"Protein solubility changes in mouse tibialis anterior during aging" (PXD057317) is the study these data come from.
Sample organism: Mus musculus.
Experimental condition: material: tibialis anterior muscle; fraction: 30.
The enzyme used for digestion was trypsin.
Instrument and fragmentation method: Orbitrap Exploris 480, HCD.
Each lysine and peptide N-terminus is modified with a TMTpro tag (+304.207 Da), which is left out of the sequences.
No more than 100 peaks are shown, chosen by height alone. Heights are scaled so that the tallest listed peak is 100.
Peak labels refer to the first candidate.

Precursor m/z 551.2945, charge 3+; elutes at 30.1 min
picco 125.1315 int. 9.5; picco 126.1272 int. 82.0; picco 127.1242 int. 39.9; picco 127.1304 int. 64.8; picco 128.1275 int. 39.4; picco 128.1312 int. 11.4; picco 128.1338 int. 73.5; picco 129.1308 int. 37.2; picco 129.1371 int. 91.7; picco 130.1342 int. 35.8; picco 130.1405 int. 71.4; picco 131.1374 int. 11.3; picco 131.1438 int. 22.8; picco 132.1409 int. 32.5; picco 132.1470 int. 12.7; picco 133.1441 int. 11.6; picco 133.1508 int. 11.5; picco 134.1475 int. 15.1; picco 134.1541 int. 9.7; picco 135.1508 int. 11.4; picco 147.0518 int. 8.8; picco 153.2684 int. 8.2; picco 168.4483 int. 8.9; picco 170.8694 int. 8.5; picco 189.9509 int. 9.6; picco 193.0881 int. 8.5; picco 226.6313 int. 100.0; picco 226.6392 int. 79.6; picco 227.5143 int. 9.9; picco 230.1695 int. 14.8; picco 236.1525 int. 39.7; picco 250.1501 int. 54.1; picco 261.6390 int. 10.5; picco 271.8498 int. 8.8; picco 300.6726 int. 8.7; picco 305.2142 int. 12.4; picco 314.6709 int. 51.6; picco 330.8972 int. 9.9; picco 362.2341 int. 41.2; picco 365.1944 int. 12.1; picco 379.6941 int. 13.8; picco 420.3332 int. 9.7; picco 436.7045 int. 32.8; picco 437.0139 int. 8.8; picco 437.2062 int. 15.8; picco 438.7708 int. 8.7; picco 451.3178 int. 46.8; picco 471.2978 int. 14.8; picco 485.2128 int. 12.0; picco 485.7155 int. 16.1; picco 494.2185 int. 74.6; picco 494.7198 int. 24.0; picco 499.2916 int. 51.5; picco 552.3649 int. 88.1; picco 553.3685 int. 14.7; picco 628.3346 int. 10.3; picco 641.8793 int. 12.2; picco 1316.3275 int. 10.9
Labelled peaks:
- y1, 451.32
- b1, 362.23
- b2, 499.29
- b2²⁺, 250.15
- b3, 628.33
- b3²⁺, 314.67
- b5²⁺, 436.70
- b6²⁺, 494.22
- b6-H2O²⁺, 485.21
- a2, 471.30
- whole tag, 305.21
- reporter ion, 126.13
- reporter ion, 127.12
- reporter ion, 127.13
- reporter ion, 128.13
- reporter ion, 128.13
- reporter ion, 128.13
- reporter ion, 129.13
- reporter ion, 129.14
- reporter ion, 130.13
- reporter ion, 130.14
- reporter ion, 131.14
- reporter ion, 131.14
- reporter ion, 132.14
- reporter ion, 132.15
- reporter ion, 133.14
- reporter ion, 133.15
- reporter ion, 134.15
- reporter ion, 134.15
- reporter ion, 135.15
- b5²⁺ M+1, 437.21
- b6²⁺ M+1, 494.72
Sequence: GHEEDDITK, fair, 75%
Observed mass: 1650.862 Da